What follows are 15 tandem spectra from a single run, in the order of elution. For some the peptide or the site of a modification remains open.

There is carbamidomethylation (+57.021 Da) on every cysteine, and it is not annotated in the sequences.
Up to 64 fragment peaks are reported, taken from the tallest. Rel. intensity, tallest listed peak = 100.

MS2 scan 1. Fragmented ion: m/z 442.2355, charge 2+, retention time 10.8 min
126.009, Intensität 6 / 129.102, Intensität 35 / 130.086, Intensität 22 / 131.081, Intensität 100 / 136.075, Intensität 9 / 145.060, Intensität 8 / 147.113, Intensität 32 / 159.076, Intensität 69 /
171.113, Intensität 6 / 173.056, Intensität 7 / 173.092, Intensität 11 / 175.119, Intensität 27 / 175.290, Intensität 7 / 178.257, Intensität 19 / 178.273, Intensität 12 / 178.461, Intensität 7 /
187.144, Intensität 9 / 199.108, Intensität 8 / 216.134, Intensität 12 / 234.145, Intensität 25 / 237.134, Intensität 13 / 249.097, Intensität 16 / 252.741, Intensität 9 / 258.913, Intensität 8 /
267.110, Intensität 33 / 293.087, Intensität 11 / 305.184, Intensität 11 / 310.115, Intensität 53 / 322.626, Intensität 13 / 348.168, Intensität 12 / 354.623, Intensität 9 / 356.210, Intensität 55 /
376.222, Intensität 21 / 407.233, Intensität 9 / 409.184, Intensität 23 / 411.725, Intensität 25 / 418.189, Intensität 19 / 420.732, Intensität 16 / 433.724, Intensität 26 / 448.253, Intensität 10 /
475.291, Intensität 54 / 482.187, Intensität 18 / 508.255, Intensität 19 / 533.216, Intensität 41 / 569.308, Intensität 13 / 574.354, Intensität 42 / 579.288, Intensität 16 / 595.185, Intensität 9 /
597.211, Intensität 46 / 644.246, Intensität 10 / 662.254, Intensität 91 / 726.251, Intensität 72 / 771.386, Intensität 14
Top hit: (carb)-EHVVAASK (prob. 85%)
Interpreted peaks: 356.210: y7^2+, 475.291: y5, 310.115: b2, 574.354: y6, 129.102: y1-18, 147.113: y1, 433.724: prec-17^2+, 234.145: y2, 409.184: b3, 130.086: y1-17, 376.222: y4, 508.255: b4, 579.288: b5, 216.134: y2-18, 305.184: y3, 145.060: a1, 173.056: b1

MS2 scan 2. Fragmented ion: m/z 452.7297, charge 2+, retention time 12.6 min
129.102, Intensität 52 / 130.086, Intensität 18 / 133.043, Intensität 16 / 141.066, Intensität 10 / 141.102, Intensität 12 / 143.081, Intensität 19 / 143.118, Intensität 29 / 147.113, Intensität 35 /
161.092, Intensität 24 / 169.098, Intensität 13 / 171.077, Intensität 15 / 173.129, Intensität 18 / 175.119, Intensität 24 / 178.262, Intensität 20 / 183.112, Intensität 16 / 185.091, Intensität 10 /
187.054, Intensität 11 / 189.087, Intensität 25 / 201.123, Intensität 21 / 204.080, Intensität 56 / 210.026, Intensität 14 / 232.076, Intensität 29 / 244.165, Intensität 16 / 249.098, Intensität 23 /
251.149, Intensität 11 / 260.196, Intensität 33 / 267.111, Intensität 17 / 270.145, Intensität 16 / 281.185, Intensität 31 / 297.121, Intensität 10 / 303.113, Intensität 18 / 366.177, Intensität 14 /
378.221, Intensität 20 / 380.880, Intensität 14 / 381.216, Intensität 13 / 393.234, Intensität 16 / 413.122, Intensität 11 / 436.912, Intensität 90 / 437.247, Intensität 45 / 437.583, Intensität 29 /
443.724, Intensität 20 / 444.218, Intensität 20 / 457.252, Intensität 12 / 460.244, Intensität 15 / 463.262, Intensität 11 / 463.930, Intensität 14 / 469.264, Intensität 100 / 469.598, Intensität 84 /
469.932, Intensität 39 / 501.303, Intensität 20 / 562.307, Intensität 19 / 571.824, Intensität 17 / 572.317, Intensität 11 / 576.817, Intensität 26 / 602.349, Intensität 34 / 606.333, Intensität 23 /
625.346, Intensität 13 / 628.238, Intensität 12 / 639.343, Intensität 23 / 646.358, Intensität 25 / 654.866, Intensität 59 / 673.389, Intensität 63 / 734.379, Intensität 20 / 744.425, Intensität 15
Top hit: CAATGPSIK (prob. 99%)
Interpreted peaks: 673.389: y7, 204.080: a2, 129.102: y1-18, 147.113: y1, 602.349: y6, 260.196: y2, 232.076: b2, 443.724: prec-18^2+, 444.218: prec-17^2+, 501.303: y5, 130.086: y1-17, 303.113: b3, 133.043: a1, 744.425: y8

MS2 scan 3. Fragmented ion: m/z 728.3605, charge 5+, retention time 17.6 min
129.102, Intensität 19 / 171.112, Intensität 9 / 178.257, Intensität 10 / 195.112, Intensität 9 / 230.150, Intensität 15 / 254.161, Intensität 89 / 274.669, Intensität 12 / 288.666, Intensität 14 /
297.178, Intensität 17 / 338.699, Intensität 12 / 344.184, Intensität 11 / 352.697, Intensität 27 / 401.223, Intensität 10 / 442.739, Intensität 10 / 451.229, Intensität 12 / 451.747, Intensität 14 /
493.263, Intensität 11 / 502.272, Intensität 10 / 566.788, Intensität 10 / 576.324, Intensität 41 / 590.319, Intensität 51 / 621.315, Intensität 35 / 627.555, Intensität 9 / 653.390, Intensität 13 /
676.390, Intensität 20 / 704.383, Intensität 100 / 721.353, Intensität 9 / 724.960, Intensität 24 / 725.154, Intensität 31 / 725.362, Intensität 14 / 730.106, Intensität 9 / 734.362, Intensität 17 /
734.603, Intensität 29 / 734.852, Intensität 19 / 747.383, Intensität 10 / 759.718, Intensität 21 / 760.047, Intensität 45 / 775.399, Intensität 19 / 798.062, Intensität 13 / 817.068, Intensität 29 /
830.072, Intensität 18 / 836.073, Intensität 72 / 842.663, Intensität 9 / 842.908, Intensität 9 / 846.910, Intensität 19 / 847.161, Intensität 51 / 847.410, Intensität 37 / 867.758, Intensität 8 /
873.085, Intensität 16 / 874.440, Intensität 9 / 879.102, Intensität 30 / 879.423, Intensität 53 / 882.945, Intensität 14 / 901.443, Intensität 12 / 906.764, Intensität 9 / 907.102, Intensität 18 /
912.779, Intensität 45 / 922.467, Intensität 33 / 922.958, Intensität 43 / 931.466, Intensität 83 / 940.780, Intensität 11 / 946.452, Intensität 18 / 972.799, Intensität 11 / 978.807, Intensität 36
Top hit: PRPPQQPTTEGGDGETKPSQGPTDGSRPEPQRPR (prob. 90%)
Interpreted peaks: 704.383: b6, 254.161: b2, 931.466: y17^2+, 836.073: y24^3+, 590.319: y10^2+, 912.779: y26^3+, 760.047: y21^3+ iso1, 922.958: y17-17^2+, 576.324: b5, 978.807: y28^3+, 621.315: y17^3+, 922.467: y17-18^2+, 725.154: prec-17^5+ iso1, 879.102: y25^3+, 817.068: y23^3+, 352.697: b6^2+, 724.960: prec-17^5+, 759.718: y21^3+, 676.390: a6, 775.399: y14^2+, 946.452: y27^3+, 230.150: int TK, 882.945: y16^2+, 451.747: b8^2+, 288.666: b5^2+, 725.362: prec-17^5+ iso2, 798.062: y22^3+, 653.390: y5, 451.229: int PPQQ, 344.184: b6-17^2+, 493.263: b9-18^2+, 566.788: b10^2+, 442.739: b8-18^2+, 401.223: b7^2+, 502.272: b9^2+, 874.440: y16-17^2+, 195.112: int PP

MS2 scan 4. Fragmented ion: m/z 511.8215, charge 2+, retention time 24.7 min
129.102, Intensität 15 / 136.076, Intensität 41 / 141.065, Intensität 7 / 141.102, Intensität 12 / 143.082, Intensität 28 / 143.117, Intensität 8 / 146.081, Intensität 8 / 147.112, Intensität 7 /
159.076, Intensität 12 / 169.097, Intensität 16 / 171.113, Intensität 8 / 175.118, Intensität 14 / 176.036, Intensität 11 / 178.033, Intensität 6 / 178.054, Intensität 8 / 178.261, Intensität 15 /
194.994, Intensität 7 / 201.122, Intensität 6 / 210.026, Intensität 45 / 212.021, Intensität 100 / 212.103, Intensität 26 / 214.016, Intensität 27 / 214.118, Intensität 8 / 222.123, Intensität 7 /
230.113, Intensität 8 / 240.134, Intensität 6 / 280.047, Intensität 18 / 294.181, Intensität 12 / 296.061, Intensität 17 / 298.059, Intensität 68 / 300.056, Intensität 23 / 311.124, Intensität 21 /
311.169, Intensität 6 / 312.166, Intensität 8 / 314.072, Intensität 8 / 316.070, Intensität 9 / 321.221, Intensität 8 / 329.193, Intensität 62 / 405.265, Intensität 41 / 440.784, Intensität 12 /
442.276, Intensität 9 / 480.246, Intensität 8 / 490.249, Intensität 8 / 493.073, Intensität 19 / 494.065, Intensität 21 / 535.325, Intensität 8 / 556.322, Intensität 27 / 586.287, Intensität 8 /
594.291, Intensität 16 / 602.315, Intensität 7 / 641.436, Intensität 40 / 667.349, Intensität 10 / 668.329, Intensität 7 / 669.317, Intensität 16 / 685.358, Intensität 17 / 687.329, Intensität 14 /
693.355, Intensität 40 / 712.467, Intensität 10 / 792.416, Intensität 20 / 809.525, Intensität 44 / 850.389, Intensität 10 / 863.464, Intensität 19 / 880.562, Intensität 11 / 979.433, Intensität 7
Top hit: (carb)-VAPAPAVVKK (prob. 85%)
Interpreted peaks: 809.525: y8, 405.265: y8^2+, 641.436: y6, 143.082: b1, 129.102: y1-18, 440.784: y9^2+, 880.562: y9, 712.467: y7, 214.118: b2, 321.221: y6^2+, 147.112: y1, 311.169: b3

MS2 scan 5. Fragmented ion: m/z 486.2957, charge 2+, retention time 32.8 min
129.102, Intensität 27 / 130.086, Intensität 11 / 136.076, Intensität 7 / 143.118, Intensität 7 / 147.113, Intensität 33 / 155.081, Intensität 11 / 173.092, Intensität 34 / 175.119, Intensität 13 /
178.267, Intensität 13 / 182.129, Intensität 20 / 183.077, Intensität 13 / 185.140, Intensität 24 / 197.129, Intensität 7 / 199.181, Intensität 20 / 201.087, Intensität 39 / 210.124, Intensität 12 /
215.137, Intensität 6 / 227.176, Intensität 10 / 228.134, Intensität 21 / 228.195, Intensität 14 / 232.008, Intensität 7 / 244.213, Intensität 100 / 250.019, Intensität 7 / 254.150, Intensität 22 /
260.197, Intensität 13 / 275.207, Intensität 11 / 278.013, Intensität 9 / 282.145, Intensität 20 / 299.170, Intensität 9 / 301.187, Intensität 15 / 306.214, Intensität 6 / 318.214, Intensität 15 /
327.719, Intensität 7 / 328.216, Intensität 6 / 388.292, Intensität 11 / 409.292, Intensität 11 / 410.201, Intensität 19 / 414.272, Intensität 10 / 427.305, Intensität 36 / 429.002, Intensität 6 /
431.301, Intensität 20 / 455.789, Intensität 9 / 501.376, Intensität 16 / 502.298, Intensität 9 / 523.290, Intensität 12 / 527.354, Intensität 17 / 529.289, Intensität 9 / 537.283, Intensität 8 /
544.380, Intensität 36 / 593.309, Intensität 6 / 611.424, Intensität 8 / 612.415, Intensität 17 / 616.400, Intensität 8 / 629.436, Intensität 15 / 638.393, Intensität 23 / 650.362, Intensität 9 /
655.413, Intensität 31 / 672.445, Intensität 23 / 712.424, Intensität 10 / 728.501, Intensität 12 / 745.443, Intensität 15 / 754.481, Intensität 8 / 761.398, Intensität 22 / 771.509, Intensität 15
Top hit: EAVQLLK(carb)K (prob. 90%)
Interpreted peaks: 201.087: b2, 544.380: y4, 173.092: a2, 147.113: y1, 655.413: y5-17, 129.102: y1-18, 672.445: y5, 282.145: b3-18, 431.301: y3, 410.201: b4-18, 527.354: y4-17, 318.214: y2, 301.187: y2-17, 771.509: y6, 183.077: b2-18, 523.290: b5-18, 130.086: y1-17, 414.272: y3-17, 299.170: int AVQ, 754.481: y6-17

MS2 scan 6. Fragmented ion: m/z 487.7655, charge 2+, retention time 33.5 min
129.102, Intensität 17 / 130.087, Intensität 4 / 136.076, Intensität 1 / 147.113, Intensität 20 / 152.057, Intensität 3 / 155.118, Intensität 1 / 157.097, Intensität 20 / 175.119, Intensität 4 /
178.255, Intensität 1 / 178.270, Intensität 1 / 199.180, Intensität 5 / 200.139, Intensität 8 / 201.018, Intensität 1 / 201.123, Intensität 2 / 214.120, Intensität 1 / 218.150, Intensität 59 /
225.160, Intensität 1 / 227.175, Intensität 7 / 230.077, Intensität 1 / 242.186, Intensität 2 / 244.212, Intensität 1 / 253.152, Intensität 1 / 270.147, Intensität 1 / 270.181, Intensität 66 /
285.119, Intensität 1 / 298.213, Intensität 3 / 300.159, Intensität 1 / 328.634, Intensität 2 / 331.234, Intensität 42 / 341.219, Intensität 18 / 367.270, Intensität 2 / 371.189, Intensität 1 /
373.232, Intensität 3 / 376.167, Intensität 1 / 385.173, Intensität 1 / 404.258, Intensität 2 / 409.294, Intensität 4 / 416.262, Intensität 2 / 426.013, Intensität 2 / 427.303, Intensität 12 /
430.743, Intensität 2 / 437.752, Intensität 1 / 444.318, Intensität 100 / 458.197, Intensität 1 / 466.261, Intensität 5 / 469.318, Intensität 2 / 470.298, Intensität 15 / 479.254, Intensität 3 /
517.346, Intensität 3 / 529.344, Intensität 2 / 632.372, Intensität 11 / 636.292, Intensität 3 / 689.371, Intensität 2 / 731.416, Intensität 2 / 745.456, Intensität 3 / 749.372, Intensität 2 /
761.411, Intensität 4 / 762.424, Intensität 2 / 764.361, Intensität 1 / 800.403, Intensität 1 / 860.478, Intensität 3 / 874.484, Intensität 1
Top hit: (carb)-ADIDLTKR (prob. 40%)
Interpreted peaks: 632.372: y5, 175.119: y1, 860.478: y7, 517.346: y4, 479.254: prec-17^2+, 373.232: y6^2+, 745.456: y6, 404.258: y3, 430.743: y7^2+, 800.403: b7, 230.077: b2

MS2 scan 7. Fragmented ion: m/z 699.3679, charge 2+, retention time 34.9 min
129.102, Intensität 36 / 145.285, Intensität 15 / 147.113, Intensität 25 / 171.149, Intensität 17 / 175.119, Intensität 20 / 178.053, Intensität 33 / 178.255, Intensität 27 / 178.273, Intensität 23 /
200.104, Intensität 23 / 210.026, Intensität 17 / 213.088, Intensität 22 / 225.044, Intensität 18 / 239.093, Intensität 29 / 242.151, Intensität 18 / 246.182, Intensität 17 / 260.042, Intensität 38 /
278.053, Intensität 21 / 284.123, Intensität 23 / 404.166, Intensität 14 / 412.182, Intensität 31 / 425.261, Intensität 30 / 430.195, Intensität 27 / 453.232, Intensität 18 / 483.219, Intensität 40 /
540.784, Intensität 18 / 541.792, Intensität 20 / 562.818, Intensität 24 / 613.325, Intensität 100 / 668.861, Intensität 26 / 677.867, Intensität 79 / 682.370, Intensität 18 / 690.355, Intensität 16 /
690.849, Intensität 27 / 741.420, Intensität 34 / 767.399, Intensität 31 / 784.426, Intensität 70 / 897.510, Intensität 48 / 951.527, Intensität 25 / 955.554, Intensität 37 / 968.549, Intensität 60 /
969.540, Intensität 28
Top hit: ETAQAIK(carb)GMHIR (prob. 90%)
Interpreted peaks: 613.325: y5, 784.426: y6, 968.549: y8, 897.510: y7, 483.219: b5-18, 412.182: b4-18, 767.399: b7-18, 425.261: y3, 430.195: b4, 951.527: y8-17, 200.104: int AQ, 284.123: b3-18, 213.088: b2-18, 175.119: y1

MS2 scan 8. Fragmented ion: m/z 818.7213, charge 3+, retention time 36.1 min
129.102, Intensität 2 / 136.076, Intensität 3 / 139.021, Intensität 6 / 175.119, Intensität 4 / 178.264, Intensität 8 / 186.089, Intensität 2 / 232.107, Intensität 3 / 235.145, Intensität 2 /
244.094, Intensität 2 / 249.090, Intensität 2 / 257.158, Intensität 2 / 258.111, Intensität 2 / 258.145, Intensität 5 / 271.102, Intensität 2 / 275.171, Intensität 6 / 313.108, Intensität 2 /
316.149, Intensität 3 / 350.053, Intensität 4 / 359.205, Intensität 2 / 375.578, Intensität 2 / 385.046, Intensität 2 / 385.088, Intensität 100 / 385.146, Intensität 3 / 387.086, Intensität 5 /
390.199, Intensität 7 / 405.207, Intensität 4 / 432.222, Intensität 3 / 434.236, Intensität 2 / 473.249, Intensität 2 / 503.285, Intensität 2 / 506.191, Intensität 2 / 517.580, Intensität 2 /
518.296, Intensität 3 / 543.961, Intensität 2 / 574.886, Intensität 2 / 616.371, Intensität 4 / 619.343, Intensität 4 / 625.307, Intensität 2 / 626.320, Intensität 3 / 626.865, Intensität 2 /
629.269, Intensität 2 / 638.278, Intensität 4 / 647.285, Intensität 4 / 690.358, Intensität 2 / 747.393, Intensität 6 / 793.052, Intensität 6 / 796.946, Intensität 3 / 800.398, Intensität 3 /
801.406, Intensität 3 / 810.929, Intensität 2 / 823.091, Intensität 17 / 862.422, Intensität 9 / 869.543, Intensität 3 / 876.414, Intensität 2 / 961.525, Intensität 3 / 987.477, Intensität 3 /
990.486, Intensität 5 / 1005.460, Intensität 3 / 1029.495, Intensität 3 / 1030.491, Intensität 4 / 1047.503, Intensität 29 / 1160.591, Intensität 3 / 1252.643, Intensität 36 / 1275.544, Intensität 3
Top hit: M(ox)TQEKLEESNSIGQDQTLTER picked at isotope +1 (prob. 99%)
Interpreted peaks: 1047.503: y9, 862.422: y7, 747.393: y6, 258.145: int SIG, 990.486: y8, 647.285: b11^2+, 175.119: y1, 1030.491: y9-17, 638.278: b11-18^2+, 619.343: y5, 405.207: y3, 1160.591: y10, 518.296: y4, 1005.460: b8, 1029.495: y9-18, 1275.544: b11-18, 249.090: b2, 876.414: b7, 506.191: b4

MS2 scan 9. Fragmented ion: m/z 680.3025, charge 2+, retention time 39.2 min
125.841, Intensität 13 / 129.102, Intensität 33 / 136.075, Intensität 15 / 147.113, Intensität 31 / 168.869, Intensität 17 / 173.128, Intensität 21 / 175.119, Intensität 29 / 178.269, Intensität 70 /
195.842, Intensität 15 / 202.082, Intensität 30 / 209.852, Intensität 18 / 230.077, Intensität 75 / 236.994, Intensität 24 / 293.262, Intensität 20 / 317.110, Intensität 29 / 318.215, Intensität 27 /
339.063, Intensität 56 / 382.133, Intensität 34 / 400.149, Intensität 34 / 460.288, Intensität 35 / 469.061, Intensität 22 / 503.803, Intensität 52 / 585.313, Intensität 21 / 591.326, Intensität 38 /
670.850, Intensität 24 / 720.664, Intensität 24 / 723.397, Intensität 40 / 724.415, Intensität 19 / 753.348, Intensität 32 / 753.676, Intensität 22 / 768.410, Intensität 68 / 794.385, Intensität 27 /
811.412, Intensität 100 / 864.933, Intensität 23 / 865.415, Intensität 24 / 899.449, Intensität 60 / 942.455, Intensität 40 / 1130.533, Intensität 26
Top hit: DNSTMGYMAAK(carb)K (prob. 90%)
Interpreted peaks: 811.412: y7, 230.077: b2, 942.455: y8, 591.326: y5, 460.288: y4, 400.149: b4-18, 129.102: y1-18, 147.113: y1, 202.082: a2, 317.110: b3, 794.385: y7-17, 318.215: y2, 1130.533: y10, 136.075: imm Y

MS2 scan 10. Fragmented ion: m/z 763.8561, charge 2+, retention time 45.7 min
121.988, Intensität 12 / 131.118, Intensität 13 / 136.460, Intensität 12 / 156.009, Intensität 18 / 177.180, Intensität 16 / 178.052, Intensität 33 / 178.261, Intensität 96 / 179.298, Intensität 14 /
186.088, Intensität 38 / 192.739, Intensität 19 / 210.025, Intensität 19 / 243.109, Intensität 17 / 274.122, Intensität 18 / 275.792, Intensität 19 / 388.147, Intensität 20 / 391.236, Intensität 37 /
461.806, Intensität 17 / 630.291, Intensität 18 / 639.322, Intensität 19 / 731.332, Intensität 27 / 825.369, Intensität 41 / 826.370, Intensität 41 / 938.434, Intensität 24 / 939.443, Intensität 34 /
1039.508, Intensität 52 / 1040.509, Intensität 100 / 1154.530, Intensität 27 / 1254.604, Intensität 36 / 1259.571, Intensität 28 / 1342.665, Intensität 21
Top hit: ANSDVTLTNACGFR picked at isotope +1 (prob. 90%)
Interpreted peaks: 1040.509: y9 iso1, 1039.508: y9, 826.370: y7 iso1, 825.369: y7, 186.088: b2, 388.147: b4

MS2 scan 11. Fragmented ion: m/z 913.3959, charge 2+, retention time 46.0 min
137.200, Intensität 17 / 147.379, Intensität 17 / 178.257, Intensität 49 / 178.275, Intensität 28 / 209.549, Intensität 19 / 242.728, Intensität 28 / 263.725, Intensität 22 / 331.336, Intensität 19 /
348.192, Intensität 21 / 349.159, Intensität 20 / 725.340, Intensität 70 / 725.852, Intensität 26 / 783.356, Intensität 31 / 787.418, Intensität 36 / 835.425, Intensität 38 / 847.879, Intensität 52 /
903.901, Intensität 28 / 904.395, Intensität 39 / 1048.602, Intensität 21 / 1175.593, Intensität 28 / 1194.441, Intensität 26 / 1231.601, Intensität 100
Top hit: MEDSMGGCGIRPWGSGK picked at isotope +1 (prob. 85%)
Interpreted peaks: 1231.601: y12, 725.340: y14^2+, 904.395: prec-17^2+, 787.418: y7, 903.901: prec-18^2+, 348.192: y4

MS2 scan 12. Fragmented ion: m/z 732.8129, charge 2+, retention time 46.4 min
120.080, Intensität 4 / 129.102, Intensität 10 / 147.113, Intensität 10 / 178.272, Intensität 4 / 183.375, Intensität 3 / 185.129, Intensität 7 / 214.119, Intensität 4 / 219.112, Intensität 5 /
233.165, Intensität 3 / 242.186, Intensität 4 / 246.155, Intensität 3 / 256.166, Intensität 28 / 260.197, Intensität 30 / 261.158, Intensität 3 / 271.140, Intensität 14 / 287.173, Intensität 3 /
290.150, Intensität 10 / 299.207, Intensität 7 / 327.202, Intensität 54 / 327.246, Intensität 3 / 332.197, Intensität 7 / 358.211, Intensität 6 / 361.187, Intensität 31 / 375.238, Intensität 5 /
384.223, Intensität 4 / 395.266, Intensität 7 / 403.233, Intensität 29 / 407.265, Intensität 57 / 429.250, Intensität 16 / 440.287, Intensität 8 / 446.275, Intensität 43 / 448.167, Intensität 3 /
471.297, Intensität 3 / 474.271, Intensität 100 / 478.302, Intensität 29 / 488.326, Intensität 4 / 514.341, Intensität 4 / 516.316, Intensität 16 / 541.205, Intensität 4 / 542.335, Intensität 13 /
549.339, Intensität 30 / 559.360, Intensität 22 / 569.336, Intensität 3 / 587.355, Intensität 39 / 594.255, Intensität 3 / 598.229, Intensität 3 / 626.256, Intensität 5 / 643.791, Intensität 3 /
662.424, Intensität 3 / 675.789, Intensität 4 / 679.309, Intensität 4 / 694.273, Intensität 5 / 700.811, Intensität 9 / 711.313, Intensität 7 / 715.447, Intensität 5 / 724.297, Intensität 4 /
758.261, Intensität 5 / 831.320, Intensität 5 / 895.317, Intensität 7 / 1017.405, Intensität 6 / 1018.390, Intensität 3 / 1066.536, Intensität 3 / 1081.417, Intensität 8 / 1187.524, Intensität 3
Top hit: (carb)-AVGIWHCGSCM(ox)K (prob. 40%)
Interpreted peaks: 271.140: b3, 147.113: y1, 129.102: y1-18, 700.811: prec-64^2+, 895.317: y7, 1017.405: y8-64, 626.256: y10^2+, 831.320: y7-64, 758.261: y6, 675.789: y11^2+, 214.119: b2, 724.297: prec-17^2+, 384.223: b4, 541.205: y4, 448.167: y7^2+, 594.255: y10-64^2+, 598.229: y5, 643.791: y11-64^2+

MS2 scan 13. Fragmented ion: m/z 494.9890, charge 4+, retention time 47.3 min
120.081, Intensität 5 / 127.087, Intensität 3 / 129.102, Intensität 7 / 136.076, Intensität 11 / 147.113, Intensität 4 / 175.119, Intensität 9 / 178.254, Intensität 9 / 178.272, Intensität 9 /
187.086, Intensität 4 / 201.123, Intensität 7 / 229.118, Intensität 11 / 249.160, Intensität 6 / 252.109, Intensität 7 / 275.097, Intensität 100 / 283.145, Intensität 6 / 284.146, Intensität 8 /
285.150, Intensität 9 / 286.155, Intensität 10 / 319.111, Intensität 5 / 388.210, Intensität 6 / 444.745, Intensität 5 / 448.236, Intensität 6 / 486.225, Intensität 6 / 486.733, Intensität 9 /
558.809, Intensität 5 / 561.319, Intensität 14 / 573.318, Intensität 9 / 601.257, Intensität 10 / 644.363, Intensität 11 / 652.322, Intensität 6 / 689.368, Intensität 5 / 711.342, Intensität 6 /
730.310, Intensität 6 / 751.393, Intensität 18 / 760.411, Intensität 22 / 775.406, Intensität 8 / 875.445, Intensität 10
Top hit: AREEDEEDLLMGKFHR picked at isotope +2 (prob. 99%)
Interpreted peaks: 644.363: y5, 601.257: b5, 175.119: y1, 775.406: y6, 730.310: b6, 486.225: b4, 388.210: y6^2+, 558.809: y9^2+, 444.745: y7^2+, 120.081: imm F

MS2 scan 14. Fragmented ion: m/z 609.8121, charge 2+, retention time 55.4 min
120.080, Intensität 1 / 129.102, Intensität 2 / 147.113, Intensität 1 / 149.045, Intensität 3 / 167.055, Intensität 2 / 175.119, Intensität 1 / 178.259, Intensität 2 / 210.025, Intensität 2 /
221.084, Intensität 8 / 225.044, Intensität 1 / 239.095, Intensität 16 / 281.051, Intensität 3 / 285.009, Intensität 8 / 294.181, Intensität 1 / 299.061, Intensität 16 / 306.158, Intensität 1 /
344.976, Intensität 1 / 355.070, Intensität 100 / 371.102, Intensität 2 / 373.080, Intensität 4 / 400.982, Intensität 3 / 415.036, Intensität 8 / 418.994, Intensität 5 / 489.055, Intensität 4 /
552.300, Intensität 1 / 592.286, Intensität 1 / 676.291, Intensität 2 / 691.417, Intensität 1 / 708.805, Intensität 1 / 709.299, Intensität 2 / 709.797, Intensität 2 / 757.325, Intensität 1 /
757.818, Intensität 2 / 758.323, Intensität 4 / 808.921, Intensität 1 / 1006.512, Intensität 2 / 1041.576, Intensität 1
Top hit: NPDEALQGVFK picked at isotope +1 (prob. 85%)
Interpreted peaks: 1006.512: y9, 129.102: y1-18, 691.417: y6, 120.080: imm F, 294.181: y2, 147.113: y1, 552.300: y10^2+

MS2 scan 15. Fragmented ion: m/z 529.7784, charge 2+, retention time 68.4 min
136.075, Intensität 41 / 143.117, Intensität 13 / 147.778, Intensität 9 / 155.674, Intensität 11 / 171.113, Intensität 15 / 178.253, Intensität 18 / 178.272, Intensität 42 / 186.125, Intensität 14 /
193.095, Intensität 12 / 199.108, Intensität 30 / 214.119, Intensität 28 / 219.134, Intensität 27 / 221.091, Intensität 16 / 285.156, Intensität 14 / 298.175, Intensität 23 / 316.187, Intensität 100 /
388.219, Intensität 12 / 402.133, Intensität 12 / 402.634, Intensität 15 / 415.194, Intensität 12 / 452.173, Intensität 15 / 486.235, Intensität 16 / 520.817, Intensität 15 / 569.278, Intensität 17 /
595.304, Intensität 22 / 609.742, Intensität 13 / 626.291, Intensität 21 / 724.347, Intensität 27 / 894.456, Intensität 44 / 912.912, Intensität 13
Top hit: (carb)-AVNSATGVPTV (prob. 65%)
Interpreted peaks: 316.187: y3, 214.119: b2, 219.134: y2, 298.175: y3-18, 626.291: b7-18, 486.235: b5, 186.125: a2, 415.194: b4

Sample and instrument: The sample material stems from Mus musculus. The study profiles the protein composition of 80S monosomes purified from nine adult mouse tissues to look for tissue-specific ribosome heterogeneity. It also profiles testes at 1, 2, 3 and 4 weeks after birth to follow ribosome composition during testis development. The peptides result from digestion with trypsin. Which instrument and fragmentation? Orbitrap Fusion Lumos and HCD.